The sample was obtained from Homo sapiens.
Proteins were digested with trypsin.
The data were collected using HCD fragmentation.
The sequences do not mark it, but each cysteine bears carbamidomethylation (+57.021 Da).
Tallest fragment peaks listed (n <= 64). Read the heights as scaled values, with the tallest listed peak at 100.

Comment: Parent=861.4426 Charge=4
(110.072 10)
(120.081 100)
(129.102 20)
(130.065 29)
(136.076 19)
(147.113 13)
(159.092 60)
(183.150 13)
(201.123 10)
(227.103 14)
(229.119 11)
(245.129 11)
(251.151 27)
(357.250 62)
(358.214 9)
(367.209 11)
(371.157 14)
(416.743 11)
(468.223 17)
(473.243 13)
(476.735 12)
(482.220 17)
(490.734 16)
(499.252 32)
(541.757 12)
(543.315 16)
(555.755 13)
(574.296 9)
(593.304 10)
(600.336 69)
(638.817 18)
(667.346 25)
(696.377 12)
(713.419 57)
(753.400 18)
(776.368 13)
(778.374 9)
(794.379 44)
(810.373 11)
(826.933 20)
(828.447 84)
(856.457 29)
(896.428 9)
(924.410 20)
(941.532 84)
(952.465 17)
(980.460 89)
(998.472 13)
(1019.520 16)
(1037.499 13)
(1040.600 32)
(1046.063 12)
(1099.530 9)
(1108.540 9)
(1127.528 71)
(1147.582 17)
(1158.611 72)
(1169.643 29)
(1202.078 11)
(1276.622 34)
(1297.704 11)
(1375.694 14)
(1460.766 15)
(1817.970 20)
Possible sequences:
1. LHNLN(+0.98)SNWFPEGSKPFIYQEVIDLGGEPIK (0.55)
2. LHN(+0.98)LNSNWFPEGSKPFIYQEVIDLGGEPIK (0.35)
3. LHNLNSN(+0.98)WFPEGSKPFIYQEVIDLGGEPIK (0.05)
Ion assignments, assuming the first:
147.11  y1
357.25  y3
543.32  y5
600.34  y6
713.42  y7
828.45  y8
941.53  y9
1040.60  y10
1169.64  y11
1297.70  y12
1460.77  y13
1817.97  y16
1158.61  y21++
251.15  b2
593.30  b5
794.38  b7
980.46  b8
490.73  b8++
1127.53  b9
1202.08  b20++
129.10  y1-H2O
776.37  b7-H2O
482.22  b8-NH3++
555.76  b9-NH3++
952.47  a8
1099.53  a9
201.12  LN(+0.98)-CO internal
227.10  PE internal
229.12  LN(+0.98) internal
245.13  FP internal
358.21  PFI internal
371.16  PEGS internal
499.25  PEGSK internal
778.37  PFIYQE internal
110.07  immonium H
120.08  immonium F
136.08  immonium Y
159.09  immonium W